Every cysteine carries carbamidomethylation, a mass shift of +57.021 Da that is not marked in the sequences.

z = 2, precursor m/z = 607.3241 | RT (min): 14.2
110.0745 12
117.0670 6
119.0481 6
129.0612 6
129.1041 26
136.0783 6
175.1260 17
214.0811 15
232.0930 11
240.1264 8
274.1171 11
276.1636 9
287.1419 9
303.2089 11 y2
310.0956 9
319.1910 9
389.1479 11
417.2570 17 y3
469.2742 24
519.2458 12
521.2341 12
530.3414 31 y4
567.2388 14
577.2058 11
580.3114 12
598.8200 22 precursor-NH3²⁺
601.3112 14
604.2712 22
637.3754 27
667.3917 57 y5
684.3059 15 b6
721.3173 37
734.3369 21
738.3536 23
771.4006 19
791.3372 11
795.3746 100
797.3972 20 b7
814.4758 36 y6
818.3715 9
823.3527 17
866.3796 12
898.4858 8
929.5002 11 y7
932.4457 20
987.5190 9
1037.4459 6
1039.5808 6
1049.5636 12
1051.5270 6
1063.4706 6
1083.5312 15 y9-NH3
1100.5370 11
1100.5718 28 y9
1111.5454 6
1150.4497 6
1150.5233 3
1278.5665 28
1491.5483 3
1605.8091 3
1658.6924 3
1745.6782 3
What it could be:
- LGNDFHINKR, 99%
Modified residues: none
Calculated monoisotopic mass: 1212.6364 Da
Mass error: -2.2 ppm
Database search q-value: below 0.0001
Observed mass: 1212.634 Da
Order taken from the database: G2-N3, K9-R10
Apparently also in the isolation window: SSGM(ox)YAGSMHGGAGGYGTR [z=3] - 232.0930 (b3) | 738.3536 (y8) | 795.3746 (y9) | 1063.4706 (y11) | 1278.5665 (y14)

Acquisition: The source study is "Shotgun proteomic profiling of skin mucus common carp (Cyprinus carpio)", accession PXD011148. Material from Cyprinus carpio was analysed. Sample conditions: material: skin mucus; treatment: Ichthyophthirius multifiliis exposure by cohabitation; time: 9 days post-exposure; group: exposed 9 days. Protease used: trypsin. Data acquired on TripleTOF 5600.